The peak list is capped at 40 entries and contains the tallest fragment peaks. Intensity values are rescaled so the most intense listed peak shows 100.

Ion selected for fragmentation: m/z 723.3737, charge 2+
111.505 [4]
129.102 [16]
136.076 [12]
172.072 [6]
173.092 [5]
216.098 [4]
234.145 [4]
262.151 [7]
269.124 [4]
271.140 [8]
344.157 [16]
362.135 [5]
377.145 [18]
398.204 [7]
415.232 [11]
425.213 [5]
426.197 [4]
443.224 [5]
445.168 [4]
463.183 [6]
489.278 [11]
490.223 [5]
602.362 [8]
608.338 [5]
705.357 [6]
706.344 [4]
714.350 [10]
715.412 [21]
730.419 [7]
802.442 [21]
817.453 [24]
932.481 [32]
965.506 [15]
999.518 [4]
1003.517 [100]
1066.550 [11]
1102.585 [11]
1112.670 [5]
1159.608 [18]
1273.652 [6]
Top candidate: ATNGVADSQINISR 99%
Precursor mass error: +4.0 ppm | Explained intensity: 61% | Bonds covered: 10 of 13 | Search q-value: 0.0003 | Specificity: one end was not made by the enzyme | Residues the ladder does not order: A1-T2, N11-I12, S13-R14
Matched peaks:
- y9, 1003.517
- y8, 932.481
- y7, 817.453
- y11, 1159.608
- b4, 344.157
- a5, 415.232
- y4, 489.278
- y10, 1102.585
- internal NGV, 271.140
- y5, 602.362
- y2, 262.151
- y6, 730.419
- internal NG, 172.072
- y12, 1273.652
- b5, 443.224
- b2, 173.092
- b5-H2O, 425.213
- internal TN, 216.098
- b5-NH3, 426.197
- b3-H2O, 269.124

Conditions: The study's record names Cellulophaga lytica and Pseudosulfitobacter pseudonitzschiae. Experimental condition: material: cells from agar colonies; medium: RMAR agar (1.2% agar). Peptides were generated by digestion with trypsin. Precursors were fragmented using HCD; instrument: Orbitrap Exploris 480.